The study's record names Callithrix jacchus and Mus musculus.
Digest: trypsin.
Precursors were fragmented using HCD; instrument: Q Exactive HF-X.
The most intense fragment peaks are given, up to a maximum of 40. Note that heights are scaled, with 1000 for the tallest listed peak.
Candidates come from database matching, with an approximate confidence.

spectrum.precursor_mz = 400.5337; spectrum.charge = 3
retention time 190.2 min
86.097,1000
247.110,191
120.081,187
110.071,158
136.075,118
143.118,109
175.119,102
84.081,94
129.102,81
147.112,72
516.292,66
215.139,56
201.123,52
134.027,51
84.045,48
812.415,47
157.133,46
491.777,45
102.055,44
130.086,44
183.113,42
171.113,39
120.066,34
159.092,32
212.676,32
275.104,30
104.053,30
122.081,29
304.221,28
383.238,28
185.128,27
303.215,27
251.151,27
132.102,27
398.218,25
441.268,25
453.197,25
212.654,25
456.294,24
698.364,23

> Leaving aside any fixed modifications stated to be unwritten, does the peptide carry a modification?
Yes. Modification list: carboxymethylation on C2.

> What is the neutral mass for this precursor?
1198.579 Da, calculated as (m/z − 1.00728) × 3.

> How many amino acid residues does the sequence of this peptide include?
The peptide is 9 residues long.

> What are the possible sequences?
LC(+58.01)LNWEHVK
Reliability: 98%

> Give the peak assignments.
- immonium E-H2O, 84.045
- immonium K-NH3, 84.081
- immonium L/I, 86.097
- immonium E, 102.055
- immonium H, 110.071
- y1-H2O+, 129.102
- y1-NH3+, 130.086
- y1+, 147.112
- immonium W, 159.092
- a2+, 247.110
- b2+, 275.104
- y3+, 383.238
- y5+, 698.364
- y6+, 812.415

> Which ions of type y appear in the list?
y1, y3, y5 and y6.

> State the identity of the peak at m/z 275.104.
The peak at m/z 275.104 is assigned to b2+, which represents the first 2 residues (LC), charge 1+.

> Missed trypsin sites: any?
No site was missed.